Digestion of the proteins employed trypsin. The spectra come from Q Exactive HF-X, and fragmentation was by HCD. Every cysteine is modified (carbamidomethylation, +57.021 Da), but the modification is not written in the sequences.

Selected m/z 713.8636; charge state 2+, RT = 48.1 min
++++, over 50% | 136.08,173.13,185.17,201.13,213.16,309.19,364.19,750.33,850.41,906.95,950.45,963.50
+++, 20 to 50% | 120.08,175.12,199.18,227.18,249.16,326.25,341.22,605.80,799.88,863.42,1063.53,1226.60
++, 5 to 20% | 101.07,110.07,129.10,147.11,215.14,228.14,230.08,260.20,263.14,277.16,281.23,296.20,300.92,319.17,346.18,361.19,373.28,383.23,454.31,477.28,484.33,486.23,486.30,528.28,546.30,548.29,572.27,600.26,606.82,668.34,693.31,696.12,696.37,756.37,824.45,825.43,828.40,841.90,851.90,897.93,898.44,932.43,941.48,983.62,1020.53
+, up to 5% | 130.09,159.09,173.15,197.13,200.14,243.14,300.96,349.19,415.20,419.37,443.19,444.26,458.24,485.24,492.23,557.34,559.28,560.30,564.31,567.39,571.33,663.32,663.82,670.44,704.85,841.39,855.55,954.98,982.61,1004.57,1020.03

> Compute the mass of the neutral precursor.
That works out to 1425.713 Da: (m/z − 1.00728) × 2.

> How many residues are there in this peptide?
Residue count: 13.

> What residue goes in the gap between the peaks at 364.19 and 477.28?
The observed gap, 113.09, agrees with the residue mass of leucine or isoleucine (L/I), 113.08.

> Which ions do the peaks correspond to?
ion	m/z
y1	175.12
y3	361.19
y4	492.23
y6	693.31
y7	750.33
y8	863.42
y9	950.45
y10	1063.53
y11	1226.60
b2	201.13
b3	364.19
b4	477.28
b5	564.31
y9-H2O	932.43
b3-H2O	346.18
b5-H2O	546.30
a2	173.13
precursor-H2O++	704.85
Imm-Y	136.08

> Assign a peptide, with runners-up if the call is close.
* TVYLSLGSNMGER, high, 99%

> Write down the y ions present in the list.
y1, y3, y4, y6, y7, y8, y9, y10 and y11.